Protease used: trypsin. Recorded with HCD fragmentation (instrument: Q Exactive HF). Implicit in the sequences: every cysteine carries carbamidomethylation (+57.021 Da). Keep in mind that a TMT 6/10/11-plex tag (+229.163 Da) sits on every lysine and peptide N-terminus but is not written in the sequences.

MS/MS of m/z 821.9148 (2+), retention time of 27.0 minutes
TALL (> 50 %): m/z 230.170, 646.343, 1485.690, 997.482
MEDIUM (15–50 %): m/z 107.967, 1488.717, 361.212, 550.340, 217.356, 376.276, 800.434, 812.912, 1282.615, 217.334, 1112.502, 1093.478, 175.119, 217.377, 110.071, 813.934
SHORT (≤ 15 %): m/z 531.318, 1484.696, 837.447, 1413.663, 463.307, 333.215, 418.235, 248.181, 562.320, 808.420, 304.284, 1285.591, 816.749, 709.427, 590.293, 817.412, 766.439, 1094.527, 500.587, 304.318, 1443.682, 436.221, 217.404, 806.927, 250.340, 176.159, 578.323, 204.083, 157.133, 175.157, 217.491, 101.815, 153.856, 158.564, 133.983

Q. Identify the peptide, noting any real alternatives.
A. MGLDCGTESSK
P(correct): 0.99

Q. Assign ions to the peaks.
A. 230.170 whole tag, 333.215 a1, 361.212 b1, 376.276 y1, 418.235 b2, 463.307 y2, 531.318 b3, 550.340 y3, 646.343 b4, 812.912 precursor-H2O++, 837.447 y6, 997.482 y7, 1093.478 b8, 1112.502 y8, 1282.615 y10

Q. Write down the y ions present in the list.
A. y1, y2, y3, y6, y7, y8 and y10.

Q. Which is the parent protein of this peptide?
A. Phosphoglycerate kinase 1 (Pgk1, P16617), residues 312 to 322.

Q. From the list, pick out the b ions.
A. b1, b2, b3, b4 and b8.